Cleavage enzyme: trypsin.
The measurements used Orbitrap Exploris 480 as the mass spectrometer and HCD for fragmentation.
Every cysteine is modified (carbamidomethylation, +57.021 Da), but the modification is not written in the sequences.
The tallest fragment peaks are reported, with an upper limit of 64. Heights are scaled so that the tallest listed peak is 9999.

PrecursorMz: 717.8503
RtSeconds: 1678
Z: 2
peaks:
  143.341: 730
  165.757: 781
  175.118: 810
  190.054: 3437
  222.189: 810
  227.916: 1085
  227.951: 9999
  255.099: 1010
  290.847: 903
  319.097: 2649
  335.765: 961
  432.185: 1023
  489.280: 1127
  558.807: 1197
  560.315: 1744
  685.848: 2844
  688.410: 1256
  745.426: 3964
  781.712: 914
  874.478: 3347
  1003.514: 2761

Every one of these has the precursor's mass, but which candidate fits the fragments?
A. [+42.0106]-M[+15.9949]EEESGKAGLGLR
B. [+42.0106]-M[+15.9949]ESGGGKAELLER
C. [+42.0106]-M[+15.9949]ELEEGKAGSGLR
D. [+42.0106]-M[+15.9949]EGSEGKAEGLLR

Candidate C: [+42.0106]-M[+15.9949]ELEEGKAGSGLR. The number of matched b and y ions is 4 for A, 4 for B, 11 for C and 4 for D.

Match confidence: 99%
Peaks accounted for: 745.426 (y8); 190.054 (b1); 874.478 (y9); 685.848 (precursor-64^2); 1003.514 (y10); 319.097 (b2); 560.315 (y6); 688.410 (y7); 558.807 (y11^2); 489.280 (y5); 432.185 (b3); 255.099 (b2-64); 175.118 (y1)